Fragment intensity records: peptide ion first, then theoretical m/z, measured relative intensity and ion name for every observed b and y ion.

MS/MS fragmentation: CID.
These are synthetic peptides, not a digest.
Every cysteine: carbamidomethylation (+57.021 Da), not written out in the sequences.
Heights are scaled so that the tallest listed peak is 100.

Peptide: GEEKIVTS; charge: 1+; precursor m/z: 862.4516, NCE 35
> (757.409, 68%) <b_7>
> (676.388, 15%) <y_6>
> (656.361, 100%) <b_6>
> (557.293, 60%) <b_5>
> (547.345, 5%) <y_5>
> (444.209, 13%) <b_4>
> (316.114, 3%) <b_3>

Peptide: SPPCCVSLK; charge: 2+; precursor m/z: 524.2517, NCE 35
> (901.391, 5%) <b_8>
> (863.411, 100%) <y_7>
> (788.307, 2%) <b_7>
> (766.359, 9%) <y_6>
> (701.275, 4%) <b_6>
> (606.328, 4%) <y_5>
> (602.206, 1%) <b_5>
> (480.736, 31%) <y_8++>
> (446.297, 2%) <y_4>
> (442.175, 2%) <b_4>
> (432.209, 95%) <y_7++>
> (347.229, 6%) <y_3>
> (282.145, 2%) <b_3>
> (260.197, 1%) <y_2>
> (185.092, 12%) <b_2>

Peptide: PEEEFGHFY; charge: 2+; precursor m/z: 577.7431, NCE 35
> (1057.426, 15%) <y_8>
> (973.405, 8%) <b_8>
> (928.384, 61%) <y_7>
> (826.337, 69%) <b_7>
> (799.341, 16%) <y_6>
> (689.278, 4%) <b_6>
> (670.298, 27%) <y_5>
> (632.256, 9%) <b_5>
> (523.230, 20%) <y_4>
> (487.206, 100%) <b_8++>
> (485.188, 20%) <b_4>
> (466.208, 8%) <y_3>
> (464.695, 3%) <y_7++>
> (413.672, 87%) <b_7++>
> (400.174, 23%) <y_6++>
> (356.145, 16%) <b_3>
> (329.150, 33%) <y_2>
> (227.103, 27%) <b_2>
> (182.081, 5%) <y_1>

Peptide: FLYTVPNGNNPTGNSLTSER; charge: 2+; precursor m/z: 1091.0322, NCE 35
> (1790.871, 1%) <b_17>
> (1757.841, 1%) <y_17>
> (1689.823, 1%) <b_16>
> (1656.794, 3%) <y_16>
> (1557.725, 100%) <y_15>
> (1489.707, 2%) <b_14>
> (1460.672, 2%) <y_14>
> (1346.630, 5%) <y_13>
> (1318.643, 1%) <b_12>
> (1289.608, 2%) <y_12>
> (1175.565, 5%) <y_11>
> (1120.542, 3%) <b_10>
> (1061.522, 19%) <y_10>
> (1017.498, 1%) <y_19++>
> (1006.499, 2%) <b_9>
> (964.469, 2%) <y_9>
> (960.956, 10%) <y_18++>
> (879.424, 4%) <y_17++>
> (863.422, 8%) <y_8>
> (828.900, 5%) <y_16++>
> (806.400, 2%) <y_7>
> (779.366, 37%) <y_15++>
> (692.357, 4%) <y_6>
> (624.339, 6%) <b_5>
> (605.325, 1%) <y_5>
> (525.271, 2%) <b_4>
> (492.241, 3%) <y_4>
> (391.194, 2%) <y_3>

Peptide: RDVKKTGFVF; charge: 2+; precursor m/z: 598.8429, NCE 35
> (1040.578, 1%) <y_9>
> (1031.600, 2%) <b_9>
> (932.531, 5%) <b_8>
> (925.551, 2%) <y_8>
> (785.463, 2%) <b_7>
> (728.441, 2%) <b_6>
> (698.387, 4%) <y_6>
> (627.394, 11%) <b_5>
> (570.292, 4%) <y_5>
> (516.303, 100%) <b_9++>
> (499.299, 9%) <b_4>
> (466.769, 24%) <b_8++>
> (393.235, 1%) <b_7++>
> (371.204, 2%) <b_3>
> (314.200, 1%) <b_5++>
> (272.135, 4%) <b_2>
> (265.155, 2%) <y_2>

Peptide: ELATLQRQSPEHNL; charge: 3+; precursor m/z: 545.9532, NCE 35
> (824.390, 8%) <y_7>
> (753.905, 8%) <y_13++>
> (752.879, 8%) <b_13++>
> (697.363, 69%) <y_12++>
> (696.331, 21%) <y_6>
> (661.844, 64%) <y_11++>
> (627.328, 3%) <b_11++>
> (611.320, 100%) <y_10++>
> (609.299, 74%) <y_5>
> (554.778, 74%) <y_9++>
> (528.303, 46%) <b_5>
> (514.280, 13%) <b_9++>
> (512.246, 5%) <y_4>
> (490.749, 62%) <y_8++>
> (470.764, 5%) <b_8++>
> (406.735, 5%) <b_7++>
> (383.204, 5%) <y_3>
> (348.669, 8%) <y_6++>
> (305.153, 21%) <y_5++>
> (243.134, 5%) <b_2>

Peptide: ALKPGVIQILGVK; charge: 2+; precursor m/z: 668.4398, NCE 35
> (1189.767, 2%) <b_12>
> (1033.677, 2%) <b_10>
> (1023.656, 100%) <y_10>
> (926.603, 3%) <y_9>
> (869.582, 1%) <y_8>
> (770.513, 5%) <y_7>
> (657.429, 2%) <y_6>
> (632.921, 1%) <y_12++>
> (576.379, 32%) <y_11++>
> (566.366, 2%) <b_6>
> (529.371, 1%) <y_5>
> (512.332, 3%) <y_10++>
> (416.287, 1%) <y_4>
> (313.223, 2%) <b_3>
> (303.203, 1%) <y_3>